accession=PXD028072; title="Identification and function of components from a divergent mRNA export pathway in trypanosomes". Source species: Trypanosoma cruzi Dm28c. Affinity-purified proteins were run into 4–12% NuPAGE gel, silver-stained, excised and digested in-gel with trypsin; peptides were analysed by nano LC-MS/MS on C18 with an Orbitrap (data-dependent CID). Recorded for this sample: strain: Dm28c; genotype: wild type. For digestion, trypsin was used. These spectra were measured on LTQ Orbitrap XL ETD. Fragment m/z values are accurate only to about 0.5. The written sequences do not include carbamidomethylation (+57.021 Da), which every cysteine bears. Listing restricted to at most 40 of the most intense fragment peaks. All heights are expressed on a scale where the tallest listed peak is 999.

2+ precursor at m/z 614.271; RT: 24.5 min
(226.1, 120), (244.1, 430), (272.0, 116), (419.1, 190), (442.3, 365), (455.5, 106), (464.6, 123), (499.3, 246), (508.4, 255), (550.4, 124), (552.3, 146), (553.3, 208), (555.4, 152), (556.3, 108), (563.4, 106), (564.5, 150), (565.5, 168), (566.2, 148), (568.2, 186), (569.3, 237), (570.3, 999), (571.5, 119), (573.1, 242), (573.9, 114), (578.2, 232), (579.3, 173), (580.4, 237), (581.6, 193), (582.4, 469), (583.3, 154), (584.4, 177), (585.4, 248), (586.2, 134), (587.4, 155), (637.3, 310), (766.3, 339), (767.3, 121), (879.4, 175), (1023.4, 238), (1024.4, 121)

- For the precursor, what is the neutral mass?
  Neutral mass = 2 × (m/z − 1.00728) = 1226.527 Da.

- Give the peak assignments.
  419.1  y4
566.2  y5
637.3  y6
766.3  y7
879.4  y8
1023.4  y10
244.1  b3-H2O
767.3  y7 13C

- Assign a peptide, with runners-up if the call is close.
  GM[Oxidation]GSLEAM[Oxidation]SQGK (confidence 99%)

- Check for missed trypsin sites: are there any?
  Zero missed sites.